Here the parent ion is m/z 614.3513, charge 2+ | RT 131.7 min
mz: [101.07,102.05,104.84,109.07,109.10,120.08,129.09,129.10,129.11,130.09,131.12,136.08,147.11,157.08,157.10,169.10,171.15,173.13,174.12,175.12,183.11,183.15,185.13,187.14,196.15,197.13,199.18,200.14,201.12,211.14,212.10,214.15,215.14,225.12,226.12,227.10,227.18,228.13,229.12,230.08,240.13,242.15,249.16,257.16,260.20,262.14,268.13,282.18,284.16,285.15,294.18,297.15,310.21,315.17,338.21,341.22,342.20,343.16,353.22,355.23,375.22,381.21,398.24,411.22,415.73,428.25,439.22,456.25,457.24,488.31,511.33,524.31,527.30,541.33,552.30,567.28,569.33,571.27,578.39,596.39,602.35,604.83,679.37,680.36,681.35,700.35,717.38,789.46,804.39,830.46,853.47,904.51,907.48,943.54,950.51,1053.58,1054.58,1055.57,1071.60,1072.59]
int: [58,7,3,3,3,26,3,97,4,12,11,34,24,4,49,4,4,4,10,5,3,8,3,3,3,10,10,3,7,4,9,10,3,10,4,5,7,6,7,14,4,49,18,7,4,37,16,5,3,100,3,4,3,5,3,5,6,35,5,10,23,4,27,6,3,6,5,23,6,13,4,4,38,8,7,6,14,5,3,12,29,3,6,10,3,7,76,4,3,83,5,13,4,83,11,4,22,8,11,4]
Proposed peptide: [Carbamyl]-IQLIDNLLDK, probability 80%; else something unlisted, probability 20%
Peak identities: imm. Q at 101.07; a1+ at 129.10; y1-NH3+ at 130.09; y1+ at 147.11; b1+ at 157.10; internal-LI-CO at 199.18; internal-NL-CO at 200.14; internal-ID-CO at 201.12; internal-QL-CO at 214.15; internal-LI at 227.18; internal-NL at 228.13; internal-ID at 229.12; internal-DN at 230.08; internal-QL at 242.15; a2+ at 257.16; y2+ at 262.14; b2-NH3+ at 268.13; b2+ at 285.15; internal-NLL at 341.22; internal-LID at 342.20; internal-IDN at 343.16; internal-QLI at 355.23; y3+ at 375.22; b3-NH3+ at 381.21; b3+ at 398.24; y7++ at 415.73; internal-LIDN at 456.25; y4+ at 488.31; b4+ at 511.33; y9-H2O++ at 527.30; y5+ at 602.35; y6-NH3+ at 700.35; y6+ at 717.38; y7+ at 830.46; y8+ at 943.54; y9-H2O+ at 1053.58; y9-NH3+ at 1054.58; y9+ at 1071.60

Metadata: The peptides come from proteins digested with trypsin. The fragments were produced by HCD.